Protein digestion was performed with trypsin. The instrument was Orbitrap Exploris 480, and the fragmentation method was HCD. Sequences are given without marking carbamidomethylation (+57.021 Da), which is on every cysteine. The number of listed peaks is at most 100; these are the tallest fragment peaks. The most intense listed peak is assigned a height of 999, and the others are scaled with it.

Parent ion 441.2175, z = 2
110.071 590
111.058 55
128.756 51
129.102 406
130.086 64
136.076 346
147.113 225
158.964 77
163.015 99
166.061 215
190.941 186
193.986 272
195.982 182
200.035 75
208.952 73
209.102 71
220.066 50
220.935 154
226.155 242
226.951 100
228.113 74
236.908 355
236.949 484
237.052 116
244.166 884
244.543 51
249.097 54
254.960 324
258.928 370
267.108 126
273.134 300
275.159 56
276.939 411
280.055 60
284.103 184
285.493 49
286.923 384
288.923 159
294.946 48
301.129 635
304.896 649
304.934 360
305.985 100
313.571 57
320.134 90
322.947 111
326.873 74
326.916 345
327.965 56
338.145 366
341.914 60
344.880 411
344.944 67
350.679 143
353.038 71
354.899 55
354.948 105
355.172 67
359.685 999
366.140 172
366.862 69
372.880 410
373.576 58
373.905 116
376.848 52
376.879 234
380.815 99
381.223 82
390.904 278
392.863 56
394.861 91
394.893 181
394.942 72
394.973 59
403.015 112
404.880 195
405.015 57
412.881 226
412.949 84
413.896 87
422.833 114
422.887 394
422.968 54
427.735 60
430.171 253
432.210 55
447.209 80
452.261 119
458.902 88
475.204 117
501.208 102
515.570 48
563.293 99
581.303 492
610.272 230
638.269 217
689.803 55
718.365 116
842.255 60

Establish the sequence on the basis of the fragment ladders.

The neutral mass calculated from the precursor m/z 441.2175 and charge 2+ is 880.420 Da.

y ladder (C-terminus first), start = water + proton (19.018):
y1 147.113: +128.095 = K
y2 244.166: +97.053 = P
y3 381.223: +137.057 = H
y4 452.261: +71.038 = A
y5 581.303: +129.042 = E
y6 718.365: +137.062 = H
Whole peptide (MH+) minus the last y ion: 163.06 = Y

With a proton (1.007) as the starting point, the b ladder from the N-terminus reads:
b2 301.129: +300.122 = a gap, perhaps H + Y, or N + W
b3 430.171: +129.042 = E
b4 501.208: +71.037 = A
b5 638.269: +137.061 = H
Between the last b ion and the whole peptide (MH+ - H2O): 225.15 = a gap, perhaps K + P

Sequence matched: YHEAHPK (theoretical mass 880.419 Da).

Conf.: confident, 99%
Fragment annotation:
ion	m/z
y1+	147.113
y2+	244.166
y3+	381.223
y4+	452.261
y5+	581.303
y6+	718.365
y6++	359.685
b2+	301.129
b3+	430.171
b4+	501.208
b5+	638.269
y1-H2O+	129.102
y1-NH3+	130.086
y2-H2O+	226.155
y5-H2O+	563.293
y6-H2O++	350.679
a2+	273.134
a5+	610.272
p-H2O++	432.210
internal HEA-H2O	320.134
internal HEA	338.145
internal HEAH	475.204
Imm-H	110.071
Imm-Y	136.076